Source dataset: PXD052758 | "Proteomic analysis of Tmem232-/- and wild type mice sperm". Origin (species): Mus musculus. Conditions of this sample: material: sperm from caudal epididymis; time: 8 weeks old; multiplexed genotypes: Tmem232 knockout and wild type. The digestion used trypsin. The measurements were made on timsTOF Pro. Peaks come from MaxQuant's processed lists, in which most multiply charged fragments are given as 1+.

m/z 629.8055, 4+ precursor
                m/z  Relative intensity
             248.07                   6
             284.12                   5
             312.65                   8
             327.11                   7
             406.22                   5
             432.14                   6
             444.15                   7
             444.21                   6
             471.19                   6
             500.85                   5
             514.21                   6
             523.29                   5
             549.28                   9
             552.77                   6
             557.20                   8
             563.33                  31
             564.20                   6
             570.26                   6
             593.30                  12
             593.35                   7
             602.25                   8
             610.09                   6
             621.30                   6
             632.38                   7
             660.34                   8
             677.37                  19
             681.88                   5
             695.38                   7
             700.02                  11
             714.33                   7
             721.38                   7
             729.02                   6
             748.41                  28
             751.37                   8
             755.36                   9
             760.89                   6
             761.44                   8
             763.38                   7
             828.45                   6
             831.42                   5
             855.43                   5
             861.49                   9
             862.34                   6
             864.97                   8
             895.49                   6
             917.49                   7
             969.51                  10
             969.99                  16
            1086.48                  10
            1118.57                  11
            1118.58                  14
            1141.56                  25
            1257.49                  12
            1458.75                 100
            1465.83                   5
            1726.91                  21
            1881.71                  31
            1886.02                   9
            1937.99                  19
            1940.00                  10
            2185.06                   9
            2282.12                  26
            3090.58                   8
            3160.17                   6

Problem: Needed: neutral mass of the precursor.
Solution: (m/z − 1.00728) × 4 = 2515.193 Da.

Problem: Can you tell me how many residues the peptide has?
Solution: The peptide is 22 residues long.

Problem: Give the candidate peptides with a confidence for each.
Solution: FSPSC[Carbamidomethyl]PDAPVPKDPC[Carbamidomethyl]IANPYRK
Reliability: very strong
Also possible: nothing close

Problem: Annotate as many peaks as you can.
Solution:
ion	m/z
y4	563.33
y5	677.37
y6	748.41
y7	861.49
y9	1118.58
y12	1458.75
y17	1937.99
y17++	969.51
y18+++	700.02
y19	2185.06
y19+++	729.02
y20	2282.12
y20++	1141.56
b8	862.34
y5-NH3	660.34
y12-NH3++	721.38
int SC[Carbamidomethyl]	248.07
int PSC[Carbamidomethyl]PD	557.20

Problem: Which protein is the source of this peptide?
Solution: Mucin-2 (Muc5b, E9Q5I3), residues 1063 to 1084.

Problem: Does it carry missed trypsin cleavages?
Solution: Yes, 2: after K12 and R21.

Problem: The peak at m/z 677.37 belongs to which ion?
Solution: Peak at m/z 677.37, assigned y5: the last 5 residues (NPYRK), charge 1+.

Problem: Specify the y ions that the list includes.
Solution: y4, y5, y6, y7, y9, y12, y17, y18, y19 and y20.